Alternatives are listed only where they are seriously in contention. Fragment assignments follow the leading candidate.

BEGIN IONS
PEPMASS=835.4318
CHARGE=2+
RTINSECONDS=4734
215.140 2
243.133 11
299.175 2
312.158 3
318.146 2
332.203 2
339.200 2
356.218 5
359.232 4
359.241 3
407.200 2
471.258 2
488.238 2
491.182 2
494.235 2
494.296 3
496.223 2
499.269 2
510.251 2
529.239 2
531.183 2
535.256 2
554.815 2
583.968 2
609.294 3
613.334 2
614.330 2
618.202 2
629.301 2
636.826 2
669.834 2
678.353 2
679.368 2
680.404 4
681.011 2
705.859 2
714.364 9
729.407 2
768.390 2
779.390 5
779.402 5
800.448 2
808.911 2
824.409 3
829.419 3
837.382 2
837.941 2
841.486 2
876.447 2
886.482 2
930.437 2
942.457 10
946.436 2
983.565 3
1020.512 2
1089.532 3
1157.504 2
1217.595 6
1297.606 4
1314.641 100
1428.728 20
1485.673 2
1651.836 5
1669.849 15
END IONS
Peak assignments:
ion	m/z
y3	407.200
y4	494.235
y6	678.353
y7	779.402
y8	942.457
y9	1089.532
y10	1217.595
y10++	609.294
y11	1314.641
y12++	714.364
b2	243.133
b3	356.218
y11-NH3	1297.606
y12-NH3++	705.859
a2	215.140
precursor	1669.849
LPQ internal	339.200
Proposed sequence: IELPQFYTALSEMK
Assignment confidence: secure
Lower-ranked matches: n/a
Molecular formula: C77H120N16O23S | Mass error: +3.4 ppm | Intensity explained: 60% | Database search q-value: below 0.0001 | Protein match: DUF6298 domain-containing protein (Fjoh_4090, A5FCG5) | Observed mass: 1668.849 Da | Residues whose order the peaks leave open: I1-E2, A9-L10, E12-K14

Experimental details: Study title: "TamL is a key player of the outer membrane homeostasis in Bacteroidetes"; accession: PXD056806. The sample is from Flavobacterium johnsoniae. Protease used: trypsin. Instrument: timsTOF Pro.